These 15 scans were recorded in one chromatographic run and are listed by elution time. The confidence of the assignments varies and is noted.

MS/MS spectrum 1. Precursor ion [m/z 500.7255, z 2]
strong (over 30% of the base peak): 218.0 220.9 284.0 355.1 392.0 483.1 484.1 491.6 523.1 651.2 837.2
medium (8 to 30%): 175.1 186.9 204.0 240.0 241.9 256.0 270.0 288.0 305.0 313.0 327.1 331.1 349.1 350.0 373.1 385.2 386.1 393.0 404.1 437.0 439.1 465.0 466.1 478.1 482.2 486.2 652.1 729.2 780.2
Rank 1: YGEQMSTGK
Estimated confidence: 99%
Chemical formula: C41H65N11O16S
Neutral mass: 999.436 Da
Fragment assignments: {"204.0": "y2+", "305.0": "y3+", "392.0": "y4+", "523.1": "y5+", "651.2": "y6+", "780.2": "y7+", "837.2": "y8+", "220.9": "b2+", "350.0": "b3+", "478.1": "b4+", "288.0": "y3-NH3+", "491.6": "p-H2O++", "393.0": "y4+ iso1", "652.1": "y6+ iso1"}

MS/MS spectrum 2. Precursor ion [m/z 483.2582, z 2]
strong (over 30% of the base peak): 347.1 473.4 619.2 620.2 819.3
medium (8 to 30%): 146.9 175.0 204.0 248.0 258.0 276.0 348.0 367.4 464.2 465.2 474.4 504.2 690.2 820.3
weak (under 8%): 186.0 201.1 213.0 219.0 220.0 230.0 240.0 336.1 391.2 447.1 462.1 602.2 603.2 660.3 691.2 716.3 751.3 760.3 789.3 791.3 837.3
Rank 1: RYAIDAEK
Estimated confidence: 99%
Chemical formula: C42H68N12O14
Neutral mass: 964.502 Da
Fragment assignments: {"146.9": "y1+", "276.0": "y2+", "347.1": "y3+", "462.1": "y4+", "391.2": "b3+", "504.2": "b4+", "619.2": "b5+", "690.2": "b6+", "819.3": "b7+", "258.0": "y2-H2O+", "602.2": "b5-NH3+", "620.2": "b5+ iso1", "691.2": "b6+ iso1", "820.3": "b7+ iso1"}

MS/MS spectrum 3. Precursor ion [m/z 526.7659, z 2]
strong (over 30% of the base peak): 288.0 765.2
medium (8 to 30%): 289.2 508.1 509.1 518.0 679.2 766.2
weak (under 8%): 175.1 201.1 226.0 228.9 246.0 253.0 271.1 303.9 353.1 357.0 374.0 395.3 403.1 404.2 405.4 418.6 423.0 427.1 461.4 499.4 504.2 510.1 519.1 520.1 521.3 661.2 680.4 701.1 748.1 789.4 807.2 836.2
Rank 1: MNKFEDIR
Estimated confidence: 99%
Chemical formula: C45H73N13O14S
Neutral mass: 1051.517 Da
Fragment assignments: {"175.1": "y1+", "288.0": "y2+", "403.1": "y3+", "679.2": "y5+", "807.2": "y6+", "404.2": "y6++", "246.0": "b2+", "374.0": "b3+", "521.3": "b4+", "765.2": "b6+", "271.1": "y2-NH3+", "661.2": "y5-H2O+", "228.9": "b2-NH3+", "357.0": "b3-NH3+", "748.1": "b6-NH3+", "680.4": "y5+ iso1", "766.2": "b6+ iso1"}

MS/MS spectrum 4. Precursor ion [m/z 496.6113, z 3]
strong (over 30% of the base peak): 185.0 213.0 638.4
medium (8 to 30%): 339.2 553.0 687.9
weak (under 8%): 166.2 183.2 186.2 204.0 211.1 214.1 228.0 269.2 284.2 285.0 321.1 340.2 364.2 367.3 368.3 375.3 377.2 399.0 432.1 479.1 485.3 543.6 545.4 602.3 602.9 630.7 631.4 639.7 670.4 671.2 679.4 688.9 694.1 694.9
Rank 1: LNGVELLDKETTR
Estimated confidence: 99%
Chemical formula: C63H110N18O23
Neutral mass: 1486.812 Da
Fragment assignments: {"553.0": "y9++", "602.3": "y10++", "630.7": "y11++", "687.9": "y12++", "228.0": "b2+", "211.1": "b2-NH3+", "367.3": "b4-NH3+", "485.3": "a5+"}

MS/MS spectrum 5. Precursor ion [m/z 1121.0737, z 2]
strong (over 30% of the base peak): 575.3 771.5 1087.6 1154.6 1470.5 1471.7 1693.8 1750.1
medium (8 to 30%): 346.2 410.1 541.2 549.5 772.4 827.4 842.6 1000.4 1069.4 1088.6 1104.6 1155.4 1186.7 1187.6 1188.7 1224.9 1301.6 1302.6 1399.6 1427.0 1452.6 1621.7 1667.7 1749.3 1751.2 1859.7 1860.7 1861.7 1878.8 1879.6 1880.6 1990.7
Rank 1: HIIQGPMYDVSGTAPVNVTNK
Estimated confidence: 99%
Chemical formula: C98H157N27O31S
Neutral mass: 2240.133 Da
Fragment assignments: {"575.3": "y5+", "771.5": "y7+", "842.6": "y8+", "1000.4": "y10+", "1087.6": "y11+", "1186.7": "y12+", "1301.6": "y13+", "1750.1": "y17+", "1990.7": "y19+", "549.5": "b5+", "1154.6": "b10+", "1399.6": "b13+", "1470.5": "b14+", "346.2": "b3-H2O+", "1452.6": "b14-H2O+", "772.4": "y7+ iso1", "1088.6": "y11+ iso1", "1155.4": "b10+ iso1", "1187.6": "y12+ iso1", "1302.6": "y13+ iso1", "1751.2": "y17+ iso1"}

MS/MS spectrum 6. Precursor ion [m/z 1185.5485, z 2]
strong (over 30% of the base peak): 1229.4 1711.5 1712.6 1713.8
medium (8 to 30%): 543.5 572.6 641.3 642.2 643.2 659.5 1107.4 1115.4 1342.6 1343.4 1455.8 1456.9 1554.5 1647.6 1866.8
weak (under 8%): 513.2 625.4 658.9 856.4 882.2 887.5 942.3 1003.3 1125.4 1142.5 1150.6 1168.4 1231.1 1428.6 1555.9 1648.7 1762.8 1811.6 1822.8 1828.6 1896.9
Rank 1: MTANLQPGEYDM(+15.99)TC(+57.02)GLLTNPK
Estimated confidence: 90%
Chemical formula: C99H160N26O35S3
Neutral mass: 2369.082 Da
Fragment assignments: {"572.6": "y5+", "1003.3": "y9+", "1150.6": "y10+", "1428.6": "y12+", "1711.5": "y15+", "856.4": "y15++", "659.5": "b6+", "942.3": "b9+", "1822.8": "y16-NH3+", "513.2": "b5-H2O+", "641.3": "b6-H2O+", "1712.6": "y15+ iso1"}

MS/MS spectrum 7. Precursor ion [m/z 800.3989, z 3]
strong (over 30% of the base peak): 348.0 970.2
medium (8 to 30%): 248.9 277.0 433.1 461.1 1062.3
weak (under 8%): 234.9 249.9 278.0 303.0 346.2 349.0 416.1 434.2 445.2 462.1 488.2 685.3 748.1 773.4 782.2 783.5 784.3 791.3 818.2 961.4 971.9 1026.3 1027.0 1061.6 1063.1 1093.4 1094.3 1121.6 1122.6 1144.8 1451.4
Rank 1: IYALPEMSEEDGYKVADLEVK
Estimated confidence: 90%
Chemical formula: C107H167N23O37S
Neutral mass: 2398.175 Da
Fragment assignments: {"488.2": "y4+", "773.4": "y7+", "791.3": "y14++", "970.2": "y17++", "1027.0": "y18++", "1062.3": "y19++", "277.0": "b2+", "348.0": "b3+", "461.1": "b4+", "818.2": "b7+", "782.2": "y14-H2O++", "248.9": "a2+", "433.1": "a4+", "462.1": "b4+ iso1"}

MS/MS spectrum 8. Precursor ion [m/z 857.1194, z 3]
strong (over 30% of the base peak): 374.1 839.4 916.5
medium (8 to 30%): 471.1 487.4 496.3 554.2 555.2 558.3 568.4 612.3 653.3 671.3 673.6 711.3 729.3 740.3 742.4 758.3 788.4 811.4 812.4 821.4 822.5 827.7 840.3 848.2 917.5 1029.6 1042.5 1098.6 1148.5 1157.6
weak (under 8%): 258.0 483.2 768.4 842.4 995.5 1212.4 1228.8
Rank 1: KGNGYYYAPTLLAGALQDDAIVQK
Estimated confidence: 99%
Chemical formula: C117H181N29O36
Neutral mass: 2568.336 Da
Fragment assignments: {"374.1": "y3+", "487.4": "y4+", "558.3": "y5+", "673.6": "y6+", "788.4": "y7+", "916.5": "y8+", "1029.6": "y9+", "1157.6": "y11+", "827.7": "b16++", "1042.5": "b20++", "1148.5": "b22++", "258.0": "y2-NH3+", "671.3": "y13++ or b12++"}

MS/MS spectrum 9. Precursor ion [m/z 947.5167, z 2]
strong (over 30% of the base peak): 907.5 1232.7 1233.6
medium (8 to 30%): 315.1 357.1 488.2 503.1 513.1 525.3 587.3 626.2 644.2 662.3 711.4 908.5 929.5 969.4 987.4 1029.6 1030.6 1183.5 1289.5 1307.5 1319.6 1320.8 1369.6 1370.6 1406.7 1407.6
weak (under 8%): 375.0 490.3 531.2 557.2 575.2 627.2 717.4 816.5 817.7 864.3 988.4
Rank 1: STWLSSPEVPVWPLPAK
Estimated confidence: 99%
Chemical formula: C91H136N20O24
Neutral mass: 1893.019 Da
Fragment assignments: {"315.1": "y3+", "525.3": "y5+", "711.4": "y6+", "907.5": "y8+", "1232.7": "y11+", "1319.6": "y12+", "1406.7": "y13+", "375.0": "b3+", "488.2": "b4+", "575.2": "b5+", "662.3": "b6+", "987.4": "b9+", "1183.5": "b11+", "1369.6": "b12+", "357.1": "b3-H2O+", "557.2": "b5-H2O+", "644.2": "b6-H2O+", "969.4": "b9-H2O+", "908.5": "y8+ iso1", "988.4": "b9+ iso1", "1233.6": "y11+ iso1", "1320.8": "y12+ iso1", "1370.6": "b12+ iso1", "1407.6": "y13+ iso1"}

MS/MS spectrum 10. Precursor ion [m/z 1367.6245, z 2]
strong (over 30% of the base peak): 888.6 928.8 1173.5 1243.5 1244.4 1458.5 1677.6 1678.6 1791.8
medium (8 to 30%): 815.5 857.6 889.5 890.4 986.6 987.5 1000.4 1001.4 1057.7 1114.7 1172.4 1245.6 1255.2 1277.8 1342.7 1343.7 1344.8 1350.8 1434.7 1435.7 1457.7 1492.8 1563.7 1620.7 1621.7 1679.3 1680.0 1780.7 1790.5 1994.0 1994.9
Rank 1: IIMQTLDELGYDVADAEDNGPDDPK
Estimated confidence: 90%
Chemical formula: C116H180N28O46S
Neutral mass: 2733.234 Da
Fragment assignments: {"857.6": "y8+", "986.6": "y9+", "1172.4": "y11+", "1243.5": "y12+", "1342.7": "y13+", "1457.7": "y14+", "1620.7": "y15+", "1677.6": "y16+", "815.5": "b7+", "1114.7": "b10+", "1277.8": "b11+", "1057.7": "b9+ or y10+", "1343.7": "y13+ iso1", "1621.7": "y15+ iso1"}

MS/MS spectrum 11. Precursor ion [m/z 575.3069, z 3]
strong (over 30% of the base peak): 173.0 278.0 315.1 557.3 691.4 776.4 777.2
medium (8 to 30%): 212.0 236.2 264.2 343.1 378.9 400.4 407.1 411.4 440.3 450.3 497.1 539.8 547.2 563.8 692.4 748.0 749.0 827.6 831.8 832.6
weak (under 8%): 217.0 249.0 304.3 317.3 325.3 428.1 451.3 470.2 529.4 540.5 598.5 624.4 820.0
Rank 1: ATGLDALFDATIKEMK
Estimated confidence: 99%
Chemical formula: C76H126N18O25S
Neutral mass: 1722.899 Da
Fragment assignments: {"278.0": "y2+", "407.1": "y3+", "598.5": "y10++", "691.4": "y12++", "748.0": "y13++", "776.4": "y14++", "173.0": "b2+", "343.1": "b4+", "529.4": "b6+", "212.0": "b3-H2O+", "315.1": "a4+"}

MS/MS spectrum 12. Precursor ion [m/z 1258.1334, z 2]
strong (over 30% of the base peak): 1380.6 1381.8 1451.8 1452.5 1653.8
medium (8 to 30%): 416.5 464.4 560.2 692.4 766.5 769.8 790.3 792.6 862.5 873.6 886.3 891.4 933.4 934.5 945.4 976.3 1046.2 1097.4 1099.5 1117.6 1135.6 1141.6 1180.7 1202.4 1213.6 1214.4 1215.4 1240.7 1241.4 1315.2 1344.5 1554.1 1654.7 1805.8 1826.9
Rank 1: EYDLDLITTAPTVVYEVETTSR
Estimated confidence: 60%
Neutral mass: 2514.252 Da
Fragment assignments: {"464.4": "y4+", "692.4": "y6+", "1380.6": "y12+", "1451.8": "y13+", "1653.8": "y15+", "862.5": "b7+", "1135.6": "b10+", "945.4": "b8-H2O+", "1117.6": "b10-H2O+", "1805.8": "b16-H2O+", "1381.8": "y12+ iso1", "1654.7": "y15+ iso1"}

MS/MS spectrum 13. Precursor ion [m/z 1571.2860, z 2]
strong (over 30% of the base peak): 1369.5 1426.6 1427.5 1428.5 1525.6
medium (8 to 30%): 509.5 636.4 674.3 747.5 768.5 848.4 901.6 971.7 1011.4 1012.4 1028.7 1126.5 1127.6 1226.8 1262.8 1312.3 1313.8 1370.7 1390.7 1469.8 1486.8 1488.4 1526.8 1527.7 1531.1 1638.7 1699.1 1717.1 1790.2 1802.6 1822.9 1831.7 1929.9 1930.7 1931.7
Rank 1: QGVGLVVDPM(+15.99)SLQYLVGGSVDYTEGLEGSR
Estimated confidence: 90%
Chemical formula: C136H217N35O48S
Neutral mass: 3140.557 Da
Fragment assignments: {"747.5": "y7+", "1011.4": "y9+", "1126.5": "y10+", "1369.5": "y13+", "1426.6": "y14+", "1525.6": "y15+", "1638.7": "y16+", "901.6": "y17++", "1929.9": "y18+", "768.5": "b8+", "1012.4": "b10+", "1469.8": "y28-H2O++", "636.4": "b7-NH3+", "1486.8": "b14-NH3+", "848.4": "y8+ or b9-NH3+", "1127.6": "y10+ iso1", "1370.7": "y13+ iso1", "1526.8": "y15+ iso1", "1930.7": "y18+ iso1"}

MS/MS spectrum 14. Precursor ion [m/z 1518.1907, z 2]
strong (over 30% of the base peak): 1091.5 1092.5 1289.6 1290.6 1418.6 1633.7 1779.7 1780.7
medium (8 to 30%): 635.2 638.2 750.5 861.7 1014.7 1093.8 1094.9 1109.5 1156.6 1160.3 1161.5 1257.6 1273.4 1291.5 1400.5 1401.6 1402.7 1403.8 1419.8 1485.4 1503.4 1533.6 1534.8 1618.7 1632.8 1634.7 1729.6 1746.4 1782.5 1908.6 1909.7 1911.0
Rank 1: TSGC(+57.02)SGMAYVLEFVDEPTPEDIVFEDK
Estimated confidence: 90%
Chemical formula: C133H199N29O48S2
Neutral mass: 3034.367 Da
Fragment assignments: {"750.5": "y6+", "1091.5": "y9+", "1289.6": "y11+", "1418.6": "y12+", "1533.6": "y13+", "1632.8": "y14+", "1779.7": "y15+", "1908.6": "y16+", "1400.5": "y12-H2O+", "1109.5": "b11-H2O+", "1290.6": "y11+ iso1", "1419.8": "y12+ iso1", "1780.7": "y15+ iso1", "1909.7": "y16+ iso1"}

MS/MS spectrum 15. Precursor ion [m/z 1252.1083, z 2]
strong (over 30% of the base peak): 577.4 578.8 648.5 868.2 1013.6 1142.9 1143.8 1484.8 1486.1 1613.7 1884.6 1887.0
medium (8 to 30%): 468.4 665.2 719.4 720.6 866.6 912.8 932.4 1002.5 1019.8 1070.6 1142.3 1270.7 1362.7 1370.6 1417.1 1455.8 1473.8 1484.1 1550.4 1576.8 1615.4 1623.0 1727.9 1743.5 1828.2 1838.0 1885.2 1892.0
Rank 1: MTLSADGTIEDNIEFFAATIESK
Estimated confidence: 90%
Chemical formula: C109H171N25O40S
Neutral mass: 2502.202 Da
Fragment assignments: {"577.4": "y5+", "648.5": "y6+", "719.4": "y7+", "866.6": "y8+", "1013.6": "y9+", "1142.9": "y10+", "1484.8": "y13+", "1613.7": "y14+", "1828.2": "y16+", "1885.2": "y17+", "1019.8": "b10+", "1070.6": "y20-H2O++", "1473.8": "b14-NH3+", "1838.0": "b17-H2O+", "1143.8": "y10+ iso1"}

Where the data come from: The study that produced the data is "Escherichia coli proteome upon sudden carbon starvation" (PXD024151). The material is from Escherichia coli. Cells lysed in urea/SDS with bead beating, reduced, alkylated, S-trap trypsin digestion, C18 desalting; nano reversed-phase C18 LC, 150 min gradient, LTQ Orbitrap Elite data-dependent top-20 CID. Sample details: material: cells. The protease used was trypsin. Mass spectrometer: LTQ Orbitrap Elite. Fragmentation method: CID. The fragment scans are low resolution (about ±0.5 m/z).